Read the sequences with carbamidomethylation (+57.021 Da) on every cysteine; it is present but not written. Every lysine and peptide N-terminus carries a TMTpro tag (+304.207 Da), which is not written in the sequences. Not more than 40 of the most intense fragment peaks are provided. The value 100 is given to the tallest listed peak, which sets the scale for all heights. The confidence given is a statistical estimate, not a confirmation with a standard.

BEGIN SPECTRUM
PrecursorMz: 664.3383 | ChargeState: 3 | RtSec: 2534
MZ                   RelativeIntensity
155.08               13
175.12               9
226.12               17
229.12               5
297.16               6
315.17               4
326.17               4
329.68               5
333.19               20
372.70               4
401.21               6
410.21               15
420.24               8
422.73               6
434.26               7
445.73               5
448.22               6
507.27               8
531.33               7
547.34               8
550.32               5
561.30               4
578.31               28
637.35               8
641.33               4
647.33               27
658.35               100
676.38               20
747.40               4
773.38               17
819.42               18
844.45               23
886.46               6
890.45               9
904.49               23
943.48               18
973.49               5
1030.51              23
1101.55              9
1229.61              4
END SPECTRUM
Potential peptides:
1) DSASPGAASGLDPLDSAR, 0.99
PTMs: only the fixed ones
Chemical formula: C76[13C]7H136N22[15N]2O32
Error: +0.1 ppm
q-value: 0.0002
From protein: Potassium/sodium hyperpolarization-activated cyclic nucleotide-gated channel 2 (Hcn2, O88703)
Residues: 839-856
Ions assigned:
155.08 → int(PG)
175.12 → y1
226.12 → int(PGA)
229.12 → int(LD)
297.16 → int(PGAA)
326.17 → int(LDP)
329.68 → y6^2+
333.19 → y3
420.24 → b1
448.22 → y4
507.27 → b2
550.32 → a3
561.30 → y5
578.31 → b3
641.33 → y6-NH3
647.33 → b4-H2O
658.35 → y6
773.38 → y7
819.42 → b6
886.46 → y8
890.45 → b7
943.48 → y9
1030.51 → y10
1101.55 → y11
1229.61 → y13

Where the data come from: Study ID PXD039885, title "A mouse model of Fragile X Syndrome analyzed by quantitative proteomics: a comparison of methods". Derived from Mus musculus. Sample conditions: material: cerebellum; tmt mix: wild type and Fmr1 knockout. The proteins underwent trypsin digestion. MS2 spectra: HCD, acquired on Orbitrap Eclipse.